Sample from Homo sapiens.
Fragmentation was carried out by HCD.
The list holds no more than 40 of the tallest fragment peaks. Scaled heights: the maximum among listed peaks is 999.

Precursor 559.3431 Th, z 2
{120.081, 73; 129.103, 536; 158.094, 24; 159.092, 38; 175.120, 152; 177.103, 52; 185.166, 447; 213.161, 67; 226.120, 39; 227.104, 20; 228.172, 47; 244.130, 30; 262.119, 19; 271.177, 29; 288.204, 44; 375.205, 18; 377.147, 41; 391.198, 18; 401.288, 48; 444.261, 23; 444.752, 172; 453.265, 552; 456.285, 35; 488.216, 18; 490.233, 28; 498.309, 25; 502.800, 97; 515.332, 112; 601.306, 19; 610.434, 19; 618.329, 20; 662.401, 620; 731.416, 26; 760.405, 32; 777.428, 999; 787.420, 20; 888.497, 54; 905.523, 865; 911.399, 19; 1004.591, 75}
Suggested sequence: LVKDFNLLR
Confidence in the match: 0.99
Mass error: +5.5 ppm
Share of listed intensity explained: 85%
Bond coverage: 8 of 8
Taxon: Homo sapiens
Measured neutral mass: 1116.672 Da
Order not fixed by the main ion series: none
Fragment annotation:
imm(F): 120.08
y1-NH3: 158.09
y1: 175.12
a2: 185.17
b2: 213.16
int VK: 228.17
int KD: 244.13
int FN: 262.12
y2-NH3: 271.18
y2: 288.20
int FNL: 375.21
int DFN: 377.15
int KDF: 391.20
y3: 401.29
y7-H2O^2: 444.26
y7-NH3^2: 444.75
y7^2: 453.27
b4: 456.29
int DFNL: 490.23
y4-NH3: 498.31
y8^2: 502.80
y4: 515.33
y5: 662.40
y6-NH3: 760.41
y6: 777.43
y7-NH3: 888.50
y7: 905.52
y8: 1004.59